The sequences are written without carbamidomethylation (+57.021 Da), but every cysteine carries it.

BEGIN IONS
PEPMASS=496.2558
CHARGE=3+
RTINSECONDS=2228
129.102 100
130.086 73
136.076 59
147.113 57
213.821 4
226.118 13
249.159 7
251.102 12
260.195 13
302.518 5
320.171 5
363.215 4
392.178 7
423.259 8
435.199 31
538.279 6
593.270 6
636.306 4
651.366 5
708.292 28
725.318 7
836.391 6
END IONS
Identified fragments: 147.113 -> y1 +K | 260.195 -> y2 +I | 423.259 -> y3 +Y | 538.279 -> y4 +D | 651.366 -> y5 +L | 320.171 -> b2 +RY | 435.199 -> b3 +D | 593.270 -> b5 +TG | 708.292 -> b6 +D | 836.391 -> b7 +K | 129.102 -> y1-H2O | 130.086 -> y1-NH3 | 392.178 -> internal LDY | 136.076 -> imm(Y)
Assignment: RYDTGDKLDYIK, probability 99%
Modifications: none; Formula: C66H103N17O22; Precursor mass error: -0.5 ppm; Cleavages seen: 9 of 11; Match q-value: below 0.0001; Stretches of unproven order: R1-Y2, T4-G5

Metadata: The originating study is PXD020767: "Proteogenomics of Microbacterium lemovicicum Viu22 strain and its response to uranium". Organism: Microbacterium sp. LEw-1055. Conditions of this sample: strain: Viu22. The protein sample was treated with trypsin for digestion. The measurements were made on Q Exactive HF.